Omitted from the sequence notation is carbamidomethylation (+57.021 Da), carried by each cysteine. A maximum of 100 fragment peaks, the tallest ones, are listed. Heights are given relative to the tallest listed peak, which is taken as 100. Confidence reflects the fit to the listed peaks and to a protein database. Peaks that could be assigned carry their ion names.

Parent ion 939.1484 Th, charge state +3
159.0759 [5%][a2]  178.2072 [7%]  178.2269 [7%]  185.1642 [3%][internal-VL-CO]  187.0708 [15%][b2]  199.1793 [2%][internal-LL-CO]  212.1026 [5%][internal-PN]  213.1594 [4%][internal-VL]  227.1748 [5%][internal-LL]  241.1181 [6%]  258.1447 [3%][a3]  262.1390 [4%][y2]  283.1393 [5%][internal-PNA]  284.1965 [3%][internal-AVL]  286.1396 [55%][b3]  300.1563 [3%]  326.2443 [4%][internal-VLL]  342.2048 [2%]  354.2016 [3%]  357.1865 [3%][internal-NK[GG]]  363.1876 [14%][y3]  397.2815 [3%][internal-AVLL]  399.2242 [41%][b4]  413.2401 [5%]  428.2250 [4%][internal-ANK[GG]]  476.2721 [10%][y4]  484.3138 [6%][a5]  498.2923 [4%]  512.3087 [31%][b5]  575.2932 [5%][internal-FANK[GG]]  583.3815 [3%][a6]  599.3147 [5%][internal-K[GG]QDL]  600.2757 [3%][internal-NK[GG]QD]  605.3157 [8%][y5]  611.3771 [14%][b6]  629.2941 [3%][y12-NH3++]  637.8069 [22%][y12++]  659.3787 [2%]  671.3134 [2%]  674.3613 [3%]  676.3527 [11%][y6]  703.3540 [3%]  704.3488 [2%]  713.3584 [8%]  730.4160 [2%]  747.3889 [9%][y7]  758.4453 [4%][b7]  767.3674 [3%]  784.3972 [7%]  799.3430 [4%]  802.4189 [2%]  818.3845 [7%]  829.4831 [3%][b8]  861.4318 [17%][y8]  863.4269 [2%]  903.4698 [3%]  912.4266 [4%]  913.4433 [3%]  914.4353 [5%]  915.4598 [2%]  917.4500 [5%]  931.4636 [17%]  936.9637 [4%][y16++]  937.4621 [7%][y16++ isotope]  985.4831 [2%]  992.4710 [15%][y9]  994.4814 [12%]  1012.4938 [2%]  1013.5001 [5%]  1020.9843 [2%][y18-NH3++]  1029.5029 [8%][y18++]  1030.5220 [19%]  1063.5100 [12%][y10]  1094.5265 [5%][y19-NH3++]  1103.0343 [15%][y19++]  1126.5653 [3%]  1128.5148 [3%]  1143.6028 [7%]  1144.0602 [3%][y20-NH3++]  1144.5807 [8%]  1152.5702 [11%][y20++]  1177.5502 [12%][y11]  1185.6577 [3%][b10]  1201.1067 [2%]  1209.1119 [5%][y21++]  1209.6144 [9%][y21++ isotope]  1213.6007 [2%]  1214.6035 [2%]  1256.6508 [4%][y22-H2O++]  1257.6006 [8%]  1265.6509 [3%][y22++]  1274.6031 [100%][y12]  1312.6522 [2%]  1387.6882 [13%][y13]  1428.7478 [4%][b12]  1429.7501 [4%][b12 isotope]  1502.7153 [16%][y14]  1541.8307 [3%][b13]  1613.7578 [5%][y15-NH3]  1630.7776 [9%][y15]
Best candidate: DAVLLVFANK[GG]QDLPNAMNAAEITDK [very high, 99%]
PTMs: a diglycine remnant of ubiquitin on K10; Chemical formula: C122H199N33O41S; Theoretical neutral mass: 2814.4222 Da; Bond coverage: 22 of 24

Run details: Organism of origin: Homo sapiens. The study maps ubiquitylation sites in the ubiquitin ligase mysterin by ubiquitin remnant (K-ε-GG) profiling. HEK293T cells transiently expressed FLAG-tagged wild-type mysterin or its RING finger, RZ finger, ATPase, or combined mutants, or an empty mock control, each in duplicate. Recorded for this sample: strain: HEK293T; material: cells; genotype: mysterin wild type overexpression; extract: K-ε-GG ubiquitin remnant peptide enrichment. Protein digestion was performed with trypsin. Data were collected with HCD fragmentation on Orbitrap Fusion Lumos.